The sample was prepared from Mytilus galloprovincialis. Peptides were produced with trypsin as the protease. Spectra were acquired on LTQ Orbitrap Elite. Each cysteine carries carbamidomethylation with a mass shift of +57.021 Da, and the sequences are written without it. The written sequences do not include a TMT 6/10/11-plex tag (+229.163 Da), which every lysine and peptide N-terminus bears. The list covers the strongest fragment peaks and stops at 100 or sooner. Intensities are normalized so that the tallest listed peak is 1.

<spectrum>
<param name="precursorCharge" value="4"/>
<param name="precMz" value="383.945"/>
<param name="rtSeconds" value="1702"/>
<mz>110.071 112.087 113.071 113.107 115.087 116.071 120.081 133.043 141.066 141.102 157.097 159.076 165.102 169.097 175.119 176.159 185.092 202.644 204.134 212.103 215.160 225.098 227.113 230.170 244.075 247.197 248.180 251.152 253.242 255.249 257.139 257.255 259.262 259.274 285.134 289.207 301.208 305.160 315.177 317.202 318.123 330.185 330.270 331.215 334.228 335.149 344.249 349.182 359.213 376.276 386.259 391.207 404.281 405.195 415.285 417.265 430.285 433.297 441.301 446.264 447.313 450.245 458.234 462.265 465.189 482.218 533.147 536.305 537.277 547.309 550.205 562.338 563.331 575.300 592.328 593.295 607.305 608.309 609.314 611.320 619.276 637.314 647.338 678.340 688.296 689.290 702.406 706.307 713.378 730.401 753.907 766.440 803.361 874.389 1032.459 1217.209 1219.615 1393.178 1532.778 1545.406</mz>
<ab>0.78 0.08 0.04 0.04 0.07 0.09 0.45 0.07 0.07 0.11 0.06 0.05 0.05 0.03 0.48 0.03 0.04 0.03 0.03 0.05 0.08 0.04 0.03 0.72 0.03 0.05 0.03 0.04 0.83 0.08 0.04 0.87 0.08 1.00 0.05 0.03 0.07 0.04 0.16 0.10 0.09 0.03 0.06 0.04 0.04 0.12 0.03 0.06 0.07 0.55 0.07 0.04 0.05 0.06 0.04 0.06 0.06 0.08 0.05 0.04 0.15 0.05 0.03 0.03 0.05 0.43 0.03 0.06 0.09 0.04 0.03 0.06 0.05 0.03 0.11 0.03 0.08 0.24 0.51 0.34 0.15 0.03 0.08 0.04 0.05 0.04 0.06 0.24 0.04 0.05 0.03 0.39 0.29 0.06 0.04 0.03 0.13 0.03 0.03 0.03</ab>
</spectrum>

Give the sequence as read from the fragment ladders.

Precursor record: m/z 383.945 | charge 4+ | neutral mass 1531.751 Da.

Take water plus a proton (19.018) as the start and read the y series from the C-terminus:
y1 175.119: +156.101 = R
y2 335.149: +160.030 = C(+57.02)
y3 482.218: +147.069 = F
y4 619.276: +137.058 = H
y5 706.307: +87.031 = S
y6 803.361: +97.054 = P
y7 874.389: +71.028 = A
y9 1032.459: +158.070 = a gap that could be A + S, or G + T
Spacing between the final y ion and MH+: 500.30 = a gap that could be D + R, after taking off the terminal +229.16

Putting the steps together: <gap 500.30><gap 158.070>APSHFCR. This is not a full sequence.

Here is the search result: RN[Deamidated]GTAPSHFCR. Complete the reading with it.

[TMT6plex]-RN[Deamidated] accounts for the 500.30 gap (calc. 500.291).
GT accounts for the 158.070 gap (calc. 158.069).
Whole peptide: calculated 1531.752 Da, measured 1531.751.

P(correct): 0.99
Peaks accounted for:
y1: 175.119
y2: 335.149
y3: 482.218
y4: 619.276
y5: 706.307
y6: 803.361
y7: 874.389
y9: 1032.459
b2²⁺: 251.152
b4²⁺: 330.185
b5: 730.401
y2-NH3: 318.123
y3-NH3: 465.189
y5-H2O: 688.296
y5-NH3: 689.290
b5-NH3: 713.378
a5: 702.406
immonium H: 110.071
immonium R-NH3: 112.087
immonium F: 120.081
immonium C(cam): 133.043
cleaved tag: 230.170